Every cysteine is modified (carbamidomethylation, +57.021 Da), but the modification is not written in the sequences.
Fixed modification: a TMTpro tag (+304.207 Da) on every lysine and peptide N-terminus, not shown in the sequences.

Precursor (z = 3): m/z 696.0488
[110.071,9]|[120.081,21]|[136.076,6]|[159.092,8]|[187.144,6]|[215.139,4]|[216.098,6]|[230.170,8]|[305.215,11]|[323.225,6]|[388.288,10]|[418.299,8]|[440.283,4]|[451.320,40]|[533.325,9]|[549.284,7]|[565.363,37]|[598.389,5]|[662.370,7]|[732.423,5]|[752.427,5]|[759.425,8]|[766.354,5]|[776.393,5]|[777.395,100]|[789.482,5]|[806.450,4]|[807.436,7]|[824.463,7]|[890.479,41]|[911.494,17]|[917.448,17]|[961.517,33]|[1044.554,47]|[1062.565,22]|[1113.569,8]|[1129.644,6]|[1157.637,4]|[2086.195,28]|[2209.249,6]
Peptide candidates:
#1 LDEDLATLSQMNK, 0.99
PTMs: only the fixed ones
Error: -1.3 ppm
Intensity explained: 69%
Backbone bonds with an ion: 11 of 12
Neutral mass: 2085.125 Da
Residues the ladder does not order: Q10-M11
Fragment matches:
451.320  y1
565.363  y2
824.463  y4
911.494  y5
418.299  b1
533.325  b2
662.370  b3
777.395  b4
890.479  b5
961.517  b6
1062.565  b7
806.450  y4-H2O
807.436  y4-NH3
1044.554  b7-H2O
1157.637  b8-H2O
187.144  int TL-CO
215.139  int TL
216.098  int SQ
305.215  intact tag

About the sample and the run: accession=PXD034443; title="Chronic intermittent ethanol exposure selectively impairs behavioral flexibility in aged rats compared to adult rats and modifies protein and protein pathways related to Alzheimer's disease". The material is from Rattus norvegicus. For digestion, trypsin was used. Note that the instrument was Q Exactive HF.